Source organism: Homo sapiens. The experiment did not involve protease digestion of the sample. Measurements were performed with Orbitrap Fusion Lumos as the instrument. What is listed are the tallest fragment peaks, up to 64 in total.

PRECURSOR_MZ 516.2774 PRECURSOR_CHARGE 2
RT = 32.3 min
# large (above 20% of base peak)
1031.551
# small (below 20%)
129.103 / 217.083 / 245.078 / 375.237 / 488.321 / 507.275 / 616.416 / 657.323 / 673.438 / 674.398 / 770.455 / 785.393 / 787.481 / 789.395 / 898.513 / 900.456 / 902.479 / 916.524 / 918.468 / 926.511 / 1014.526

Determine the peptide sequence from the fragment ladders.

The precursor appears at m/z 516.2774 with charge 2+; its neutral mass is 1030.540 Da.

Series: y; read from: C-terminus; start: water plus a proton (19.018):
y 375.237: +356.219 = residues left unassigned
y 488.321: +113.084 = L/I
y 616.416: +128.095 = K
y 673.438: +57.022 = G
y 787.481: +114.043 = N
y 916.524: +129.043 = E
How far from the last y ion to MH+? 115.02 = D

b ladder from the N-terminus, baseline proton = 1.007:
b2 245.078: +244.071 = tentatively D + E, or M(+15.99) + P, order unknown
b 657.323: +412.245 = residues left unassigned
b 900.456: +243.133 = tentatively D + K, or R + S, order unknown
From the last b ion to the whole peptide (MH+, less water): 113.08 = L/I

Sequence with mass gaps: DENGKL[gap 243.133]L. Leu and Ile weigh the same, so both are written L.

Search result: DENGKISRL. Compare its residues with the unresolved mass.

SR accounts for the 243.133 gap (calc. 243.133).
Calculated mass 1030.541 Da; observed 1030.540 Da.

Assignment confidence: secure, 99%
Fragment assignments:
1031.551,precursor
787.481,y(7)
673.438,y(6)
488.321,y(4)
916.524,y(8)
770.455,y(7)-17
375.237,y(3)
898.513,y(8)-18
217.083,a(2)
245.078,b(2)
507.275,precursor-18^2
616.416,y(5)
900.456,b(8)
657.323,b(6)